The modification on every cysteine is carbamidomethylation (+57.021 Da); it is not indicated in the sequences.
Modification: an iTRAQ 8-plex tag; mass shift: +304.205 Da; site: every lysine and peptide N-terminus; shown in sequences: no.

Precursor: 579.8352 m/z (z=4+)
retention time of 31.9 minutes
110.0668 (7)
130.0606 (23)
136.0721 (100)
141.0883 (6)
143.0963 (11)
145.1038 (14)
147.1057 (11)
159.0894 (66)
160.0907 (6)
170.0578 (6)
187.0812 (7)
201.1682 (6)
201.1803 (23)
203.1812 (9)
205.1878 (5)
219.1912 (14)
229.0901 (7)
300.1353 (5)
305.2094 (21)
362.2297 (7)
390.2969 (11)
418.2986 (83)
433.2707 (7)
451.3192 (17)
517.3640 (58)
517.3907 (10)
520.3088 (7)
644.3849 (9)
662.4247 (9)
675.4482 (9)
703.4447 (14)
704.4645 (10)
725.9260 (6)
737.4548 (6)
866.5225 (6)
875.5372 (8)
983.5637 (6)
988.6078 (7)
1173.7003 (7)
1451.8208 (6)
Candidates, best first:
* LVWYYNNALGRPNK	99%
Formula: C94[13C]14H166N28[15N]2O26
Precursor error: +5.0 ppm
Bonds covered: 10 of 13
Precursor neutral mass: 2315.312 Da
Stretches of unproven order: N7-A8, G10-R11, P12-N13
What each peak is: 159.0894 immonium W; 160.0907 immonium W isotope; 390.2969 a1; 418.2986 b1; 451.3192 y1; 517.3640 b2; 644.3849 y9^2+; 662.4247 y3; 675.4482 a3; 703.4447 b3; 866.5225 b4; 875.5372 y5; 988.6078 y6; 1173.7003 y8

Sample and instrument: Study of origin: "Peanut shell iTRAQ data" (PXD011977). The sample under study is from Arachis hypogaea. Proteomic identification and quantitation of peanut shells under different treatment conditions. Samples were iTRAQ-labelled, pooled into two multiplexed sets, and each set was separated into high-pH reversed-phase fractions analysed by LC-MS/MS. Sample conditions: run type: fraction series; material: shell; extract: high-pH reversed-phase peptide fraction; itraq channels: mixed treatment conditions. The peptides come from proteins digested with trypsin. Instrument: TripleTOF 5600.